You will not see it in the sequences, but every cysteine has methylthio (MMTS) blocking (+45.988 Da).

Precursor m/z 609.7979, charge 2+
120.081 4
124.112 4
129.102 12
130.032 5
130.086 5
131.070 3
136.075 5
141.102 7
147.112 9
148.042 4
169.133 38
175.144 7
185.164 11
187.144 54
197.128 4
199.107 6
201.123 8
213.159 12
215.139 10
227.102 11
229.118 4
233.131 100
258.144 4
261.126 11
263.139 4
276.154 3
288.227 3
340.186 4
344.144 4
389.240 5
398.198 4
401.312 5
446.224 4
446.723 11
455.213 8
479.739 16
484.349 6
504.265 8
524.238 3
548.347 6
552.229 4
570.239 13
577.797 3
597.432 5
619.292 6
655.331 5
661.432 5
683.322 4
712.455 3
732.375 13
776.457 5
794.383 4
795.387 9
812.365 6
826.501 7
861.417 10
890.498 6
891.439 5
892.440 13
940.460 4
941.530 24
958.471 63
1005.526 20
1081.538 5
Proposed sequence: M(+15.99)LPELDDLEK
Reliability: secure, 99%
Mass error: -3.0 ppm; Matched intensity: 46%; Bond coverage: 8 of 9; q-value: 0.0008; Species: Marchantia polymorpha; Stretches of unproven order: M1-L2
Labelled peaks: 147.112 = y1+, 276.154 = y2+, 389.240 = y3+, 504.265 = y4+, 619.292 = y5+, 732.375 = y6+, 861.417 = y7+, 958.471 = y8+, 479.739 = y8++, 261.126 = b2+, 129.102 = y1-H2O+, 130.086 = y1-NH3+, 258.144 = y2-H2O+, 940.460 = y8-H2O+, 197.128 = b2-CH4SO+, 233.131 = a2+, 577.797 = precursor-CH4SO++, 340.186 = internal-LPE, 344.144 = internal-LDD, 455.213 = internal-PELD, 570.239 = internal-PELDD, 683.322 = internal-PELDDL

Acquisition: Source organism: Marchantia polymorpha. The protease here was trypsin. Instrument used: Orbitrap Exploris 480. Fragmentation used: HCD.